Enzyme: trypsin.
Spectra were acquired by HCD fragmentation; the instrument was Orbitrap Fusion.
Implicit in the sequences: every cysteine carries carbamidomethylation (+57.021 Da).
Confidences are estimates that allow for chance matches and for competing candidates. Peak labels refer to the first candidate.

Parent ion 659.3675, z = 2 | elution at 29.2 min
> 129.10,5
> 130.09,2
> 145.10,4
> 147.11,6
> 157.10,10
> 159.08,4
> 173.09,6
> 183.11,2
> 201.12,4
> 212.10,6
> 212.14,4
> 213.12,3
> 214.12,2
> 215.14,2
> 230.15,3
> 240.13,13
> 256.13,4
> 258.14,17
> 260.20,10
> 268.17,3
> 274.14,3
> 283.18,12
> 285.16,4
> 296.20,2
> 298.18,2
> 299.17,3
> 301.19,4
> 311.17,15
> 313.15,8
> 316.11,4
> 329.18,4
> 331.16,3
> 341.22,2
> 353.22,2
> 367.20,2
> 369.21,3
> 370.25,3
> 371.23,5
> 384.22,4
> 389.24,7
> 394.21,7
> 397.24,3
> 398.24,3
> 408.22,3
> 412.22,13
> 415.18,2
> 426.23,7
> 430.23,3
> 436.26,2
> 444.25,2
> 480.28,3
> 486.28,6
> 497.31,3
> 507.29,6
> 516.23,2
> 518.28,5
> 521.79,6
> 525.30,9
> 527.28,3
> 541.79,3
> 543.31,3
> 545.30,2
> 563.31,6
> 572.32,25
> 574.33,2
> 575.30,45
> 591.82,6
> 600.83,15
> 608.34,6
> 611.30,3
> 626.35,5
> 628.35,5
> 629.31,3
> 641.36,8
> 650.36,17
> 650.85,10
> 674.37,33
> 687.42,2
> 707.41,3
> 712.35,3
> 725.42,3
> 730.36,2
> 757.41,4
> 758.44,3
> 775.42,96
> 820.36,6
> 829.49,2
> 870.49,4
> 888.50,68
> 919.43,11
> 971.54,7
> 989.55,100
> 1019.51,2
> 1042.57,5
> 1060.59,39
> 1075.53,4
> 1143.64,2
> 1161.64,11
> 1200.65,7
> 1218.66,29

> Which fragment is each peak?
y1 at 147.11; y2 at 260.20; y3 at 389.24; y4 at 518.28; y5 at 575.30; y6 at 674.37; y7 at 775.42; y8 at 888.50; y9 at 989.55; y10 at 1060.59; y11 at 1161.64; y12 at 1218.66; b2 at 157.10; b3 at 258.14; b4 at 329.18; b5 at 430.23; b6 at 543.31; y1-NH3 at 130.09; y3-H2O at 371.23; y7-H2O at 757.41; y8-H2O at 870.49; y9-H2O at 971.54; y9-H2O++ at 486.28; y10-H2O at 1042.57; y10-H2O++ at 521.79; y11-H2O++ at 572.32; y12-H2O at 1200.65; y12-H2O++ at 600.83; b3-H2O at 240.13; b4-H2O at 311.17; b5-H2O at 412.22; b6-H2O at 525.30; b7-H2O at 626.35; b8-H2O at 725.42; a2 at 129.10; a3 at 230.15; a4 at 301.19; p-H2O++ at 650.36; p-NH3++ at 650.85; int. TA-CO at 145.10; int. GT at 159.08; int. TA at 173.09; int. TV-H2O at 183.11; int. TV at 201.12; int. TL at 215.14; int. TAT-H2O at 256.13; int. TAT at 274.14; int. GEQ[Deamidated] at 316.11; int. GTAT at 331.16; int. VGEQ[Deamidated] at 415.18

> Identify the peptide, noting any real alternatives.
VGTATLTVGEQ[Deamidated]LK
P(correct): 0.99

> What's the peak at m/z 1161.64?
The ion observed at m/z 1161.64 is y11. It represents the last 11 residues (TATLTVGEQLK), charge 1+.

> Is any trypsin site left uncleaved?
None.

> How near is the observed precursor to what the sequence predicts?
The deviation from the calculated m/z of 659.3666 is +1.3 ppm.

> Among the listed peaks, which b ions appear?
b2, b3, b4, b5 and b6.